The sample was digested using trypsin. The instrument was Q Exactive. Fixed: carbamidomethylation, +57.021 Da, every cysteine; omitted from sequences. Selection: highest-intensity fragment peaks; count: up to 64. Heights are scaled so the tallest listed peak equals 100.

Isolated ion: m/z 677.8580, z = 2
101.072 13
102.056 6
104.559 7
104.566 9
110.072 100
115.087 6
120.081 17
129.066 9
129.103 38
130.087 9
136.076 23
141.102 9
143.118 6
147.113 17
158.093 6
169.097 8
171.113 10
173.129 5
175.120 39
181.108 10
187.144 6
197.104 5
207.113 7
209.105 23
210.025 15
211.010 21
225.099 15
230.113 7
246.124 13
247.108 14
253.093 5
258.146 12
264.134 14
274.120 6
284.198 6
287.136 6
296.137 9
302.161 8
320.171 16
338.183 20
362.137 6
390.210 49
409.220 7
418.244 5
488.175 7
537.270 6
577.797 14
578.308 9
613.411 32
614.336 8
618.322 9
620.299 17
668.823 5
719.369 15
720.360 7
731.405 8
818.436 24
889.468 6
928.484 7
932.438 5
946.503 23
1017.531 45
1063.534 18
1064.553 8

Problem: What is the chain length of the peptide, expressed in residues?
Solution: Peptide length = 13 residues.

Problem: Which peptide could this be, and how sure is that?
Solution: LSHAQSLLDGASR
Est. probability: 99%
Alternative assignments: none close

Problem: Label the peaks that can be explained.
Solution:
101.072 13 imm. Q
102.056 6 n/a
104.559 7 n/a
104.566 9 n/a
110.072 100 imm. H
115.087 6 n/a
120.081 17 n/a
129.066 9 internal GA
129.103 38 n/a
130.087 9 n/a
136.076 23 n/a
141.102 9 n/a
143.118 6 n/a
147.113 17 n/a
158.093 6 y1-17
169.097 8 n/a
171.113 10 n/a
173.129 5 a2
175.120 39 y1
181.108 10 internal HA-28
187.144 6 n/a
197.104 5 internal SH-28
207.113 7 n/a
209.105 23 internal HA
210.025 15 n/a
211.010 21 n/a
225.099 15 internal SH
230.113 7 n/a
246.124 13 n/a
247.108 14 n/a
253.093 5 n/a
258.146 12 n/a
264.134 14 n/a
274.120 6 n/a
284.198 6 n/a
287.136 6 internal AQS
296.137 9 internal SHA
302.161 8 n/a
320.171 16 b3-18
338.183 20 b3
362.137 6 n/a
390.210 49 y4
409.220 7 b4
418.244 5 n/a
488.175 7 n/a
537.270 6 b5
577.797 14 y11^2
578.308 9 n/a
613.411 32 n/a
614.336 8 n/a
618.322 9 y6
620.299 17 n/a
668.823 5 n/a
719.369 15 n/a
720.360 7 b7-17
731.405 8 y7
818.436 24 y8
889.468 6 n/a
928.484 7 y9-18
932.438 5 n/a
946.503 23 y9
1017.531 45 y10
1063.534 18 n/a
1064.553 8 n/a
Likely co-fragmented peptide: QYSSGLVTSQER, charge 2, m/z 677.83; its peaks: y5 = 620.299, y6 = 719.369, y8 = 889.468, y10 = 1063.534